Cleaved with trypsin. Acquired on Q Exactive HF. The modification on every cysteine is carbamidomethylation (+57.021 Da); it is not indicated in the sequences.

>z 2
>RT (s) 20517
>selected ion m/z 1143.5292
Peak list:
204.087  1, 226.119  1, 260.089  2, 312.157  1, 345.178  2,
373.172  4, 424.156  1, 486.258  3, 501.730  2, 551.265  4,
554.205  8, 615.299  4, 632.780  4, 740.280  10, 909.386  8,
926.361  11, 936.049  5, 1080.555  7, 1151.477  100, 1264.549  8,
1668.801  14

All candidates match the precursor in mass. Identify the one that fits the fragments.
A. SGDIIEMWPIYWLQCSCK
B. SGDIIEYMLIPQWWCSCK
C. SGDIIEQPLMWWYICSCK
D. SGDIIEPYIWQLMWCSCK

Candidate B.

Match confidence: very high, 99%
Ion assignments: int PQ = 226.12, b3 = 260.09, a4 = 345.18, b4 = 373.17, b5 = 486.26, y4 = 554.21, b6 = 615.30, y9^2+ = 632.78, y5 = 740.28, b8 = 909.39, y6 = 926.36, y8 = 1151.48, y9 = 1264.55